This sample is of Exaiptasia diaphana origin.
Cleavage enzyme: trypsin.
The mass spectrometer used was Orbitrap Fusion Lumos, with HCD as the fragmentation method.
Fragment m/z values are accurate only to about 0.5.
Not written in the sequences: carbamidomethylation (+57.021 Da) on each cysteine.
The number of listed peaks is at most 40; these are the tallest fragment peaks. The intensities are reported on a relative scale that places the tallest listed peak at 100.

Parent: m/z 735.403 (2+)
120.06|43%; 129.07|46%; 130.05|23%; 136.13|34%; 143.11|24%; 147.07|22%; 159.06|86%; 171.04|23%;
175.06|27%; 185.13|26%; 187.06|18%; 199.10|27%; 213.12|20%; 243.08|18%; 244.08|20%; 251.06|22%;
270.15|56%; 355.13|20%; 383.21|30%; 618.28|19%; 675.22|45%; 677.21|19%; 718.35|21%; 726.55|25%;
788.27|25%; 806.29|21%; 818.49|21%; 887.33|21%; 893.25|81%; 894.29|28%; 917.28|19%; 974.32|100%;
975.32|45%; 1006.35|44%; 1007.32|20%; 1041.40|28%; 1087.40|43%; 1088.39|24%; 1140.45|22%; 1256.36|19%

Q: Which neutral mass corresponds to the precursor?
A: Multiplying (m/z − 1.00728) by 2 gives a neutral mass of 1468.791 Da.

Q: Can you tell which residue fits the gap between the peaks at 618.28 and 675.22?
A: The gap equals 56.94 and corresponds to glycine (G), which has a residue mass of 57.02.

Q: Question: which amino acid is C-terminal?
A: Residue: arginine (R).

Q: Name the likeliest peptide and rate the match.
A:
* GIVLIGEIGGGAEER 99%

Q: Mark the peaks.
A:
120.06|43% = ?; 129.07|46% = ?; 130.05|23% = ?; 136.13|34% = ?; 143.11|24% = a2; 147.07|22% = ?; 159.06|86% = ?; 171.04|23% = b2;
175.06|27% = y1; 185.13|26% = ?; 187.06|18% = ?; 199.10|27% = ?; 213.12|20% = ?; 243.08|18% = ?; 244.08|20% = ?; 251.06|22% = ?;
270.15|56% = b3; 355.13|20% = a4; 383.21|30% = b4; 618.28|19% = y6; 675.22|45% = y7; 677.21|19% = ?; 718.35|21% = ?; 726.55|25% = prec-H2O 2+;
788.27|25% = y8; 806.29|21% = ?; 818.49|21% = ?; 887.33|21% = ?; 893.25|81% = ?; 894.29|28% = ?; 917.28|19% = y9; 974.32|100% = y10;
975.32|45% = y10 M+1; 1006.35|44% = ?; 1007.32|20% = ?; 1041.40|28% = ?; 1087.40|43% = y11; 1088.39|24% = y11 M+1; 1140.45|22% = ?; 1256.36|19% = ?